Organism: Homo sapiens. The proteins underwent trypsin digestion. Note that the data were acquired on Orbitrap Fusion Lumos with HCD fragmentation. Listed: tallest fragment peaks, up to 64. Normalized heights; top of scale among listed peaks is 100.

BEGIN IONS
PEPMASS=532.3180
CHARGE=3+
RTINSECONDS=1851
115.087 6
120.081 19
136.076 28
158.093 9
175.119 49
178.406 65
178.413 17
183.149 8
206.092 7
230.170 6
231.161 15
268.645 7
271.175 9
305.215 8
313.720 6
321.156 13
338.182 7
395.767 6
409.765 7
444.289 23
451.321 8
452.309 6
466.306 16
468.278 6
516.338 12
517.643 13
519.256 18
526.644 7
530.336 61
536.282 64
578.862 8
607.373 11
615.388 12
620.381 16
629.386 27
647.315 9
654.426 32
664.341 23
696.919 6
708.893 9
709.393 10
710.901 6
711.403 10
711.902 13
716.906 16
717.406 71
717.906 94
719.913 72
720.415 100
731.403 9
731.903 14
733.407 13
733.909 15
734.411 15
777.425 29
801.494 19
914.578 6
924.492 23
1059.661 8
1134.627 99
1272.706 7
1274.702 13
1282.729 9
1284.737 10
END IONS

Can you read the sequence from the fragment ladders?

The precursor m/z of 532.3180 at charge 3+ translates to a neutral mass of 1593.932 Da.

Take water plus a proton (19.018) as the start and read the y series from the C-terminus:
y1 175.119: +156.101 = R
y2 338.182: +163.063 = Y
y4 536.282: +198.100 = a gap, perhaps P + T
y5 664.341: +128.059 = Q
y6 777.425: +113.084 = L/I
y7 924.492: +147.067 = F
y9 1134.627: +210.135 = a gap, perhaps L/I + P
From the final y ion to the whole peptide (MH+): 460.31 = R with the terminal +304.21

These singly charged ions give only part of the sequence: (+304.21)-R(210.135 Da)FLQ(198.100 Da)YR. Mass does not tell L from I, so L stands for either.

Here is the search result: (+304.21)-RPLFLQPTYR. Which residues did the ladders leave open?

210.135 Da is PL, whose residues add up to 210.137.
198.100 Da is PT, whose residues add up to 198.100.
Calculated mass 1593.932 Da; observed 1593.932 Da.

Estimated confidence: confident, 99%
What each peak is: 175.119 is y1+, 338.182 is y2+, 536.282 is y4+, 268.645 is y4++, 664.341 is y5+, 777.425 is y6+, 924.492 is y7+, 1134.627 is y9+, 231.161 is b1++, 409.765 is b4++, 466.306 is b5++, 1059.661 is b6+, 530.336 is b6++, 578.862 is b7++, 629.386 is b8++, 158.093 is y1-NH3+, 321.156 is y2-NH3+, 519.256 is y4-NH3+, 647.315 is y5-NH3+, 271.175 is b2-NH3++, 654.426 is b3-NH3+, 801.494 is b4-NH3+, 914.578 is b5-NH3+, 620.381 is b8-H2O++, 526.644 is prec-NH3+++, 120.081 is imm F, 136.076 is imm Y, 305.215 is cleaved tag